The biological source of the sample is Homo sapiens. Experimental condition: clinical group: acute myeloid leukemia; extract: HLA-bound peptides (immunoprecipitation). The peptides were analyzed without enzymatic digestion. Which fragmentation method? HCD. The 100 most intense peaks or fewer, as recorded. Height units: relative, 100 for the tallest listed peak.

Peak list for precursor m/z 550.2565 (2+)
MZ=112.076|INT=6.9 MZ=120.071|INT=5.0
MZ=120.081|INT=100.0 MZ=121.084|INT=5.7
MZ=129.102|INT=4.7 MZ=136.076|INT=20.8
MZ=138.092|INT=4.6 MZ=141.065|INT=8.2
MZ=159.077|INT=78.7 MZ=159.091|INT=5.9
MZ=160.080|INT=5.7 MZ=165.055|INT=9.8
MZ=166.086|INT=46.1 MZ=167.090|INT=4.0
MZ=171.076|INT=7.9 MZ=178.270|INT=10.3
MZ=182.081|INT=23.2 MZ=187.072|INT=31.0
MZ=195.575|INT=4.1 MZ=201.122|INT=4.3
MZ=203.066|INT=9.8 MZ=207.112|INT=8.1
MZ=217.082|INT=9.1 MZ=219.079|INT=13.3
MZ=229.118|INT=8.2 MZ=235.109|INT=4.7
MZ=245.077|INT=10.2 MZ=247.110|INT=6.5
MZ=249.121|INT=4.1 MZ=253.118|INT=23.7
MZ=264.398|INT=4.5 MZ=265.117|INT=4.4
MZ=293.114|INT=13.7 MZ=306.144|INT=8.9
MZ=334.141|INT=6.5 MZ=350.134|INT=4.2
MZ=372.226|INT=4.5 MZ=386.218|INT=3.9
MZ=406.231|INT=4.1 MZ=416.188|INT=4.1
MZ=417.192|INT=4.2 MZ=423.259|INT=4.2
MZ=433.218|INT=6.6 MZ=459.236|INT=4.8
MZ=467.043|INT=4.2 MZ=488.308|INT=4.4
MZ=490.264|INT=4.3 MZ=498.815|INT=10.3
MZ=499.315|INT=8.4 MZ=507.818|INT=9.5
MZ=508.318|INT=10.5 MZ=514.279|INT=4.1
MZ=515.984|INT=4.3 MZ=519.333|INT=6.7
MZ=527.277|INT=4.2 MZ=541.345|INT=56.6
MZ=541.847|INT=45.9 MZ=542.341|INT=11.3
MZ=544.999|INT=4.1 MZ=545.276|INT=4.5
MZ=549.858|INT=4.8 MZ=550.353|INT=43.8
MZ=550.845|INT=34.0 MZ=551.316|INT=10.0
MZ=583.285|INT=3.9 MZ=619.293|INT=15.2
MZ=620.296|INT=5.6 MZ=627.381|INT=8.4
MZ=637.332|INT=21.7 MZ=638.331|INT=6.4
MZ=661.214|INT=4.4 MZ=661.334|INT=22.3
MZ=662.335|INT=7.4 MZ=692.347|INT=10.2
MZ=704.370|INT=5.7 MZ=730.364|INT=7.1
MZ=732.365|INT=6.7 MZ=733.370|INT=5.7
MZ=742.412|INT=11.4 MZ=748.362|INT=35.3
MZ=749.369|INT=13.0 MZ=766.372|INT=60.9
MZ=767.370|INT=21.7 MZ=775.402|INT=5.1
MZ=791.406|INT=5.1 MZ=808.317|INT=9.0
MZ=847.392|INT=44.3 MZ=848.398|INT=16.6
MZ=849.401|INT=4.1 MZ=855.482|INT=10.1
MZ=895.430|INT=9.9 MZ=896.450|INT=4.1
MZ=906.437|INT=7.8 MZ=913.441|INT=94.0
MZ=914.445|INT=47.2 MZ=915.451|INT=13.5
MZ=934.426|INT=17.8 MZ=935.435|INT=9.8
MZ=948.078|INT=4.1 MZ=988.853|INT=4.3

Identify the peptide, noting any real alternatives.
DAFERIDSF 99%

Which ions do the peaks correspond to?
120.081 = Imm-F, 913.441 = y7, 159.077 = a2, 766.372 = y6, 914.445 = y7 iso1, 166.086 = y1, 847.392 = b7, 748.362 = y6-H2O, 187.072 = b2, 253.118 = y2, 637.332 = y5, 767.370 = y6 iso1, 934.426 = b8, 848.398 = b7 iso1, 915.451 = y7 iso2, 749.369 = y6-H2O iso1, 895.430 = y7-H2O, 203.066 = internal DS, 935.435 = b8 iso1, 306.144 = a3, 229.118 = internal ID, 906.437 = a8, 732.365 = b6, 433.218 = internal FER, 334.141 = b3, 638.331 = y5 iso1, 704.370 = a6, 121.084 = Imm-F iso1, 733.370 = b6 iso1, 160.080 = a2 iso1, 235.109 = y2-H2O, 201.122 = internal ID-CO, 350.134 = y3-H2O, 849.401 = b7 iso2, 167.090 = y1 iso1

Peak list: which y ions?
y1, y2, y5, y6 and y7.

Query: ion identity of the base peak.
m/z 120.081 is identified as Imm-F, representing the immonium ion of phenylalanine.

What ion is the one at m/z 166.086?
mz=166.086; ion=y1; description=the last residue (F), charge 1+

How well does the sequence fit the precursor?
Since the calculated m/z is 550.2564, the error works out to +0.2 ppm.